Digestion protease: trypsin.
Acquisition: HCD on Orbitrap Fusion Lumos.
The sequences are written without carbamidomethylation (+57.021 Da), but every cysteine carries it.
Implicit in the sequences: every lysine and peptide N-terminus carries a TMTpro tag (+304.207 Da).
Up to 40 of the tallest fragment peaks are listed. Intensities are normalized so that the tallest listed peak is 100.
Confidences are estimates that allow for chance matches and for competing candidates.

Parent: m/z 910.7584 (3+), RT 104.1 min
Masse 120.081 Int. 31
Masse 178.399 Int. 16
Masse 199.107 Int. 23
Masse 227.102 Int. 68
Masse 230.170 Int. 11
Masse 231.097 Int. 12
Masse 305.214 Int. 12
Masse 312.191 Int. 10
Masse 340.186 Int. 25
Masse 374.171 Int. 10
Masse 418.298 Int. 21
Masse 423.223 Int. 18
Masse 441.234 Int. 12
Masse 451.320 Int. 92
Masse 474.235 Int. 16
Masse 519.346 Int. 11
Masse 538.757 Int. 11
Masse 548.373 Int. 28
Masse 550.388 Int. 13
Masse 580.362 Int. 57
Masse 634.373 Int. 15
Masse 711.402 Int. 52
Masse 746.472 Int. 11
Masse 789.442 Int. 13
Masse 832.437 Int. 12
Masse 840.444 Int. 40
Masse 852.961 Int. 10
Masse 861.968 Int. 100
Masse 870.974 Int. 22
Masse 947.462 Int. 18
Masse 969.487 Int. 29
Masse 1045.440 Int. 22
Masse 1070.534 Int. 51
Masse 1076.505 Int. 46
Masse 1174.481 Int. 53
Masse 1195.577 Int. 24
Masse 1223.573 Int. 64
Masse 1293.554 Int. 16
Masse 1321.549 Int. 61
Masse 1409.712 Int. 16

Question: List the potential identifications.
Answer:
1. LTDS[Phospho]EDEFPEITEEMEK (0.99)

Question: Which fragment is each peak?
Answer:
451.320 → y1+
580.362 → y2+
711.402 → y3+
840.444 → y4+
969.487 → y5+
1070.534 → y6+
1409.712 → y9+
418.298 → b1+
519.346 → b2+
634.373 → b3+
1045.440 → b6+
1174.481 → b7+
1321.549 → b8+
832.437 → b5-H3PO4+
947.462 → b6-H3PO4+
1076.505 → b7-H3PO4+
1223.573 → b8-H3PO4+
1293.554 → a8+
199.107 → int PE-CO
227.102 → int PE
231.097 → int TE
340.186 → int PEI
374.171 → int EFP
441.234 → int PEIT
120.081 → immonium F
305.214 → tag ion